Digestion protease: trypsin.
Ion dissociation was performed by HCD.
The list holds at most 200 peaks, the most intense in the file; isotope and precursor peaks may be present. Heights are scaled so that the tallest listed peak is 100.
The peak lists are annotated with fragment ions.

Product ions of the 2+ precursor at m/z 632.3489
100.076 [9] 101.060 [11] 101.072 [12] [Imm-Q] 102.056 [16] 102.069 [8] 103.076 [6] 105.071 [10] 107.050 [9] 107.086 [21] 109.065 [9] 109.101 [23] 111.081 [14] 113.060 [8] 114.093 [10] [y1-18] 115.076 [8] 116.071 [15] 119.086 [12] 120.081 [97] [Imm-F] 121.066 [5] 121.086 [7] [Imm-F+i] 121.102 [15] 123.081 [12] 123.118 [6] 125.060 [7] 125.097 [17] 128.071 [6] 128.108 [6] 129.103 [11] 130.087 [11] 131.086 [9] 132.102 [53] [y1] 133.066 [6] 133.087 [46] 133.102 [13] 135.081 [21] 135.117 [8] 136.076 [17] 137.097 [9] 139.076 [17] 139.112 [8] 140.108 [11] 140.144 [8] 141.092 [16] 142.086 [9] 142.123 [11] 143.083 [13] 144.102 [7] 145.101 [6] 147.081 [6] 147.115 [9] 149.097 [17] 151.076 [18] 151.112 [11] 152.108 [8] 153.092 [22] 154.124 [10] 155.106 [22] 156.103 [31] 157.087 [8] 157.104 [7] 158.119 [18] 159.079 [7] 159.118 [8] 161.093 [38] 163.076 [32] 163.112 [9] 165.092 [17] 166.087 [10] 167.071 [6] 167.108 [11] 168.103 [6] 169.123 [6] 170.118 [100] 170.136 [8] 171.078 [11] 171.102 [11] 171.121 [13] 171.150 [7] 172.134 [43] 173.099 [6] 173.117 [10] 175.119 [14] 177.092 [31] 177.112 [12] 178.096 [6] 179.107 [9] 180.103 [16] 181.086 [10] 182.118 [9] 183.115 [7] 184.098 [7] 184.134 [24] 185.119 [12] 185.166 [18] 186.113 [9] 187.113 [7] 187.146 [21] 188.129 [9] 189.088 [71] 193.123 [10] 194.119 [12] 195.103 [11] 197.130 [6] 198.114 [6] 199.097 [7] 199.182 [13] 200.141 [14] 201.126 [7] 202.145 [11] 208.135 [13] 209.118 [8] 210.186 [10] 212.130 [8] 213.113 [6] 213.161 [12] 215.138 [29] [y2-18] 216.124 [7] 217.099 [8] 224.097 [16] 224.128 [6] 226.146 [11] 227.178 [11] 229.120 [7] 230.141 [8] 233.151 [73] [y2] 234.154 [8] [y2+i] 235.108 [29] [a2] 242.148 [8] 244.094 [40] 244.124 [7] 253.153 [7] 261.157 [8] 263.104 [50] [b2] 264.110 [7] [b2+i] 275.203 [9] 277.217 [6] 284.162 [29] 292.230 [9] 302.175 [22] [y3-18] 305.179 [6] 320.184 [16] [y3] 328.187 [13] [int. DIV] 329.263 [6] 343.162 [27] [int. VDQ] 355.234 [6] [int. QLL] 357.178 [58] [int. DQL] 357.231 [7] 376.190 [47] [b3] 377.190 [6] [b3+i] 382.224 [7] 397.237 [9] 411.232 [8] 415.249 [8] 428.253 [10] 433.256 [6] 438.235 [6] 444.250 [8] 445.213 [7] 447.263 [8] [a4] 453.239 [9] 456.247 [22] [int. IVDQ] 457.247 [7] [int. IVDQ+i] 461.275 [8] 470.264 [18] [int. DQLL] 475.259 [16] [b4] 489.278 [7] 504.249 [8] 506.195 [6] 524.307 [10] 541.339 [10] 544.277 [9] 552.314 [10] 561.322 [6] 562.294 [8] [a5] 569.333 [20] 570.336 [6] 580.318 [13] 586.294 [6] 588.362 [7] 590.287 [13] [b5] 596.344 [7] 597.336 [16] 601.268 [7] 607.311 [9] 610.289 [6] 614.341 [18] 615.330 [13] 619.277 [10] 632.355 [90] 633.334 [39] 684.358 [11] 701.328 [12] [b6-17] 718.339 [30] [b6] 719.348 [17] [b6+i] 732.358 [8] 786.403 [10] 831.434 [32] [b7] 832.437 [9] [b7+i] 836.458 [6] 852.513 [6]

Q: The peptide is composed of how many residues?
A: Its length is 11 residues.

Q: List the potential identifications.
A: FDIVDQLLSTL
Posterior probability: 0.99
Other contenders: none

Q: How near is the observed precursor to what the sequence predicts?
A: The theoretical value, m/z 632.3452, yields a relative error of +5.9 ppm.

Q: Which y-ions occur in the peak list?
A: y1, y2 and y3.

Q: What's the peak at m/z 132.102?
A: The ion observed at m/z 132.102 is y1. It represents the last residue (L), charge 1+.